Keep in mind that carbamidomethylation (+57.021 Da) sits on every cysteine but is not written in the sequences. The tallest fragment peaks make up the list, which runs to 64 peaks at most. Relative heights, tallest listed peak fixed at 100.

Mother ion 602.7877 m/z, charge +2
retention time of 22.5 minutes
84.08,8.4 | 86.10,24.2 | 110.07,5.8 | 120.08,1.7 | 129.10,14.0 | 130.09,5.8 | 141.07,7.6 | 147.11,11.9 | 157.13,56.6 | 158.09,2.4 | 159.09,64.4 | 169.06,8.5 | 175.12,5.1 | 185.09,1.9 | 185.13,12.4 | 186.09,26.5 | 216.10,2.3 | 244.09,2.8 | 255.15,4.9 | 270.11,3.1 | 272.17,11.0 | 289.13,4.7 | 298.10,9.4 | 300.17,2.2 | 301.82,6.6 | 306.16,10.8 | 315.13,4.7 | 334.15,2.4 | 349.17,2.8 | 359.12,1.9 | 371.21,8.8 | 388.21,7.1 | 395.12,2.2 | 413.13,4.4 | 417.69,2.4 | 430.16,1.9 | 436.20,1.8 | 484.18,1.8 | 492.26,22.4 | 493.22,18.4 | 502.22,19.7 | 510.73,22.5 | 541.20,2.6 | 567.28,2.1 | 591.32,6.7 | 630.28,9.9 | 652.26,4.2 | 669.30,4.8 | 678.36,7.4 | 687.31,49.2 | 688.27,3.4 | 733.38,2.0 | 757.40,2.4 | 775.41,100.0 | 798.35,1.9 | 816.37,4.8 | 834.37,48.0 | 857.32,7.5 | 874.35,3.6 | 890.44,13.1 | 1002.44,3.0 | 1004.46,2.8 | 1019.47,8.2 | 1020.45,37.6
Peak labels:
- y1 +K, 147.11
- y3 +SD, 349.17
- y4 +S, 436.20
- y5 +G, 493.22
- y6 +H, 630.28
- y7 +G, 687.31
- y8 +F, 834.37
- y8^2, 417.69
- y9 +W, 1020.45
- y9^2, 510.73
- b2 +AI, 185.13
- b3 +W, 371.21
- y1-H2O, 129.10
- y1-NH3, 130.09
- y7-H2O, 669.30
- y8-H2O, 816.37
- y9-H2O, 1002.44
- y9-NH3^2, 502.22
- a2, 157.13
- int. IW, 300.17
- int. WF-CO, 306.16
- int. WF, 334.15
- Imm-K-NH3, 84.08
- Imm-L/I, 86.10
- Imm-H, 110.07
- Imm-F, 120.08
- Imm-W, 159.09
Proposed peptide: AIWFGHGSSDK
Confidence in the match: fairly high
Modified residues: none
Error: -5.3 ppm
Bond coverage: 8 of 10
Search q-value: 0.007
Taxon: Sordaria macrospora
Measured neutral mass: 1203.561 Da
Probably co-isolated: ANEDPSVGYPR, 2+, precursor 602.78. Ions: y1 175.12, b2 186.09, y2 272.17, b3 315.13, b4 430.16, y4 492.26, y5 591.32, y6 678.36, y7 775.41, y8 890.44

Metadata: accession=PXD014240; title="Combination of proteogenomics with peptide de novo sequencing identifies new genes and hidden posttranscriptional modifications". Source organism: Sordaria macrospora. Experimental condition: strain: R19027 (wild type); genotype: wild type; genome: PRJNA391581; material: mycelium; time: 7 days; medium: BMM liquid medium; method: trypsin digestion, pH 8. Digestion of the proteins employed trypsin.